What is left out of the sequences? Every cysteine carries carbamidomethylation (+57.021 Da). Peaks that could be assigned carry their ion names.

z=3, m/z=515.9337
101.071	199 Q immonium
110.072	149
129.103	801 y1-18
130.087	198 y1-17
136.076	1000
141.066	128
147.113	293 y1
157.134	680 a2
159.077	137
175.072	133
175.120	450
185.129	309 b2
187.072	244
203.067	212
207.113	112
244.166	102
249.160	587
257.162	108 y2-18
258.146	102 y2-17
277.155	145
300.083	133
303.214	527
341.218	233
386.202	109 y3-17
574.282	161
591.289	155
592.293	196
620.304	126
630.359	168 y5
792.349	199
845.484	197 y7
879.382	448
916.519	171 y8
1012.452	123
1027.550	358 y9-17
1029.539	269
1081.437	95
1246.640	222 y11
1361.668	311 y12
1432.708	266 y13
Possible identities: {"LADSDQASKVQQQK": 0.99}
Precursor error: -0.1 ppm | Intensity explained: 43% | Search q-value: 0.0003 | Order not fixed by the main ion series: S4-Q6, S8-K9, V10-Q13

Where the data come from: Organism of origin: Homo sapiens. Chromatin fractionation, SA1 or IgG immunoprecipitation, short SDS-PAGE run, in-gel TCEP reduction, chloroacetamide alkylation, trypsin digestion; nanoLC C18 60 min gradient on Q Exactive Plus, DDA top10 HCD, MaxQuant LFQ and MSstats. Peptides were produced with trypsin as the protease. Charge deconvolution was applied to those fragments whose charge was readable.